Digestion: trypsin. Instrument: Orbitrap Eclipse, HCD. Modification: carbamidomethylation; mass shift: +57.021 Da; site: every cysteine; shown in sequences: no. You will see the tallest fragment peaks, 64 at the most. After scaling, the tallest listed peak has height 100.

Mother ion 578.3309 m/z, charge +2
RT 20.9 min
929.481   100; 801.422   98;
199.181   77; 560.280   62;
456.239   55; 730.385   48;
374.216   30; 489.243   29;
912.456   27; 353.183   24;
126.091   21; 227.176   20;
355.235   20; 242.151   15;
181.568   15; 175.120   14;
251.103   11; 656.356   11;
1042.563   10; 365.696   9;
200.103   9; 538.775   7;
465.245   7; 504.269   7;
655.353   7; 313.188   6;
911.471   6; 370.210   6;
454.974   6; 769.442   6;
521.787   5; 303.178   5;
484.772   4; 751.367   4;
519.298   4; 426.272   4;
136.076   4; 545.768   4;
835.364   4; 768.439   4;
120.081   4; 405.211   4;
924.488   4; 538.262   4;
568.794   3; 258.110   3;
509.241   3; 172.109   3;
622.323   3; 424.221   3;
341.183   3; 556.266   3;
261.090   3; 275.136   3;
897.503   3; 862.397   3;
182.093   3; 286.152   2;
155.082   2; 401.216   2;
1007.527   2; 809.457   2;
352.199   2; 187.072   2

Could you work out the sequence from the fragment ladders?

A neutral mass of 1154.647 Da follows from the precursor at m/z 578.3309 with charge 2+.

y ladder, starting at 19.018 for water plus a proton, read from the C-terminus:
y1 175.120: +156.102 = R
y2 303.178: +128.058 = Q
y3 374.216: +71.038 = A
y4 489.243: +115.027 = D
y5 560.280: +71.037 = A
y(n) 730.385: +170.105 = possibly A + V, or G + L/I (order not shown)
y(n) 801.422: +71.037 = A
y(n) 929.481: +128.059 = Q
y(n) 1042.563: +113.082 = L/I
Subtract the last y ion from the whole peptide (MH+): 113.09 = L/I

Reading the b ions from the N-terminus, with a proton (1.007) as the start:
b2 227.176: +226.169 = possibly L/I + L/I
b3 355.235: +128.059 = Q
b4 426.272: +71.037 = A

From these steps alone: LLQA<gap 170.105>ADAQR. Each L may be isoleucine.

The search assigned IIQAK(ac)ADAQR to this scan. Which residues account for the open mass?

K(ac) accounts for the 170.105 gap (calc. 170.106).
Peptide mass: 1154.641 Da (calculated).

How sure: 99%
Annotation:
- 126.091: immonium K(ac)-NH3
- 172.109: int. QA-CO
- 175.120: y1+
- 187.072: int. AD
- 199.181: a2+
- 200.103: int. QA
- 227.176: b2+
- 242.151: int. IQ
- 258.110: int. ADA
- 286.152: y2-NH3+
- 303.178: y2+
- 313.188: int. IQA
- 355.235: b3+
- 365.696: y6++
- 370.210: int. QAK(ac)
- 374.216: y3+
- 401.216: y7++
- 426.272: b4+
- 456.239: y8-H2O++
- 465.245: y8++
- 489.243: y4+
- 521.787: y9++
- 560.280: y5+
- 730.385: y6+
- 801.422: y7+
- 911.471: y8-H2O+
- 912.456: y8-NH3+
- 929.481: y8+
- 1042.563: y9+